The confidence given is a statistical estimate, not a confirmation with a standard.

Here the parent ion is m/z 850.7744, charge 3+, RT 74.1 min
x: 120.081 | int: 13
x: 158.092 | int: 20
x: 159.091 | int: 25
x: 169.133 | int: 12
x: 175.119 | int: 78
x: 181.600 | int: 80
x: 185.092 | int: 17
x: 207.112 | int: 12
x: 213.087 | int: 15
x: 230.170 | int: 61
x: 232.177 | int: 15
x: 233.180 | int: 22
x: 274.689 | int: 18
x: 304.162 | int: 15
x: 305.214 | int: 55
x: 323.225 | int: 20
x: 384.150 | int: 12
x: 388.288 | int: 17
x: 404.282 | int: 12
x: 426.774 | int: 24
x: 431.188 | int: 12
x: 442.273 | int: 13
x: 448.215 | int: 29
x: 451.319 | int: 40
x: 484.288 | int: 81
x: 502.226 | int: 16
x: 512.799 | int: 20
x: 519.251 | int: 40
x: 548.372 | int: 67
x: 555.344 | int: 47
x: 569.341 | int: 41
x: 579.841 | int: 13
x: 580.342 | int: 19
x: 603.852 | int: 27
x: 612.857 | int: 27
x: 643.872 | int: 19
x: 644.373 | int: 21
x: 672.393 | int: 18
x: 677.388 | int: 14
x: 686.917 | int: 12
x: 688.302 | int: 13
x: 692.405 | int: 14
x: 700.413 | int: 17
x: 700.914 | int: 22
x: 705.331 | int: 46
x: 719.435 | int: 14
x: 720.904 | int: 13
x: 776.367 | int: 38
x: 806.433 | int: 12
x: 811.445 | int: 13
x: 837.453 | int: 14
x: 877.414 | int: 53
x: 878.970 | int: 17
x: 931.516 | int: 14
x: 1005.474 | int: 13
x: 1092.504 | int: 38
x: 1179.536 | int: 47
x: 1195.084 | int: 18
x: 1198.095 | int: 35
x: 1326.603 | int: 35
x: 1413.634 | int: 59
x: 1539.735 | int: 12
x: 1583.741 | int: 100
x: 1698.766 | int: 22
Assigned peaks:
175.119 → y1
304.162 → y2
448.215 → y4
519.251 → y5
705.331 → y6
776.367 → y7
877.414 → y8
1005.474 → y9
1092.504 → y10
1179.536 → y11
1326.603 → y12
1413.634 → y13
1583.741 → y15
1698.766 → y16
426.774 → b2^2
484.288 → b3^2
512.799 → b4^2
569.341 → b5^2
612.857 → b6^2
837.453 → b10^2
158.092 → y1-17
431.188 → y4-17
502.226 → y5-17
688.302 → y6-17
603.852 → b6-18^2
677.388 → b7-18^2
720.904 → b8-18^2
878.970 → b11-18^2
120.081 → immonium F
159.091 → immonium W
305.214 → intact tag
Peptide matches:
1. [TMTpro]-K[TMTpro]DDGISFSSQTAWAGSER (confidence 99%)
PTMs: a TMTpro tag on the N-terminus and a TMTpro tag on K1
Precursor mass error: +0.3 ppm
Explained intensity: 58%
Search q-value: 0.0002
Taxon: Mus musculus
Residues whose order the peaks leave open: K1-D2, G15-S16

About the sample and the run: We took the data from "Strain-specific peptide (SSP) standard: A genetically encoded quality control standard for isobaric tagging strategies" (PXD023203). Species of origin: Mus musculus. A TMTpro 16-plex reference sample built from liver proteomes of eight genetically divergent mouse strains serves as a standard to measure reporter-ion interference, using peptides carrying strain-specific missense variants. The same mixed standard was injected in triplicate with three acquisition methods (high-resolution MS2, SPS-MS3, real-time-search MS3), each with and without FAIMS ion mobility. Sample details: material: liver; mixed channels: liver from 8 mouse strains (129S1/SvImJ, A/J, C57BL/6J, CAST/EiJ, NOD/ShiLtJ, NZO/HlLtJ, PWK/PhJ, WSB/EiJ). Protease: trypsin. How were the spectra acquired? On Orbitrap Eclipse, using HCD.